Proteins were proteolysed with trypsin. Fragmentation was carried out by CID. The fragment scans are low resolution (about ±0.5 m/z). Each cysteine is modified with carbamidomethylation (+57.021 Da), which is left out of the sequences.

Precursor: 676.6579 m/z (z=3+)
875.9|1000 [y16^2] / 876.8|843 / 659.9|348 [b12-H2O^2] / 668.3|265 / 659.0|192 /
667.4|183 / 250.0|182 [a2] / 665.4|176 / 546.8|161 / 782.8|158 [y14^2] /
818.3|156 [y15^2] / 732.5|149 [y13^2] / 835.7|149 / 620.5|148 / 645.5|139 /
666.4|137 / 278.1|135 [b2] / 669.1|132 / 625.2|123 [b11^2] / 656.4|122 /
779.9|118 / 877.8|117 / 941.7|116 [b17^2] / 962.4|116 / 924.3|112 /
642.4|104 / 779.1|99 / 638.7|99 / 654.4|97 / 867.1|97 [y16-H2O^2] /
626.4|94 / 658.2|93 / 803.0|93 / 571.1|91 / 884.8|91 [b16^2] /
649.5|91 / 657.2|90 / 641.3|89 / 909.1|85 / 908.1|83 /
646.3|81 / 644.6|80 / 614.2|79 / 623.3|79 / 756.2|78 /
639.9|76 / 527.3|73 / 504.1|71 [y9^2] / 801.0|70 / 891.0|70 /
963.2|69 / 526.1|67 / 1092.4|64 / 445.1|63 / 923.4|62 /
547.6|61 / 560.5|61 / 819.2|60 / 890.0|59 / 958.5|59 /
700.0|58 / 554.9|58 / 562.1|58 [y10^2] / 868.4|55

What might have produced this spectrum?
NYDATNVKDVESDM(+15.99)GILK
Estimated probability: 99%

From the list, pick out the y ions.
y9, y10, y13, y14, y15 and y16.

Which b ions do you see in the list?
b2, b11, b16 and b17.

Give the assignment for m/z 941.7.
The peak at m/z 941.7 is b17^2: the first 17 residues (NYDATNVKDVESDMGIL), charge 2+.